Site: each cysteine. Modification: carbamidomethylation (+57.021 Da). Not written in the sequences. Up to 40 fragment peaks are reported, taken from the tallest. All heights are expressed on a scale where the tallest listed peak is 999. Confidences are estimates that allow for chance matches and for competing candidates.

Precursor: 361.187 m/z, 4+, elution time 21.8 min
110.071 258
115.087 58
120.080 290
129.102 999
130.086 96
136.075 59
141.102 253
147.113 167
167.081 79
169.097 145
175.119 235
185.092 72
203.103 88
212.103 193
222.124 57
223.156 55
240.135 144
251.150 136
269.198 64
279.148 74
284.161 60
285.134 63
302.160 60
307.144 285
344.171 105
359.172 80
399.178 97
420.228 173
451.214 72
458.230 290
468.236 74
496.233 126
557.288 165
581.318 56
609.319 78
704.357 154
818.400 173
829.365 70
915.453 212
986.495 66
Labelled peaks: y1 +K (147.11) | y2 +C (307.14) | y3 +L (420.23) | y4 +H (557.29) | y4++ (279.15) | y5 +F (704.36) | y6 +N (818.40) | y7 +P (915.45) | y7++ (458.23) | y8 +A (986.50) | y1-H2O (129.10) | y1-NH3 (130.09) | y5-NH3++ (344.17) | a2 (203.10) | internal PA-CO (141.10) | internal PA (169.10) | internal PN (212.10) | internal HL-CO (223.16) | internal HL (251.15) | internal FH (285.13) | internal PNF (359.17) | internal NFH (399.18) | internal PNFH (496.23) | internal PNFHL (609.32) | immonium H (110.07) | immonium F (120.08)
ID: TEKPAPNFHLCK [secure, 99%]
Modifications: only the fixed ones
Molecular formula: C64H100N18O18S
Monoisotopic mass: 1440.7184 Da
Cleavages seen: 8 of 11
Observed mass: 1440.719 Da
Residues the ladder does not order: T1-P4

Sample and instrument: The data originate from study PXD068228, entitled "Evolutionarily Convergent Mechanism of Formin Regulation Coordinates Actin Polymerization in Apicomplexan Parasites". Source species: Toxoplasma gondii ME49. The sample: strain: ME49; extract: in-gel tryptic digest. The digestion used trypsin. For these measurements the instrument was Orbitrap Eclipse.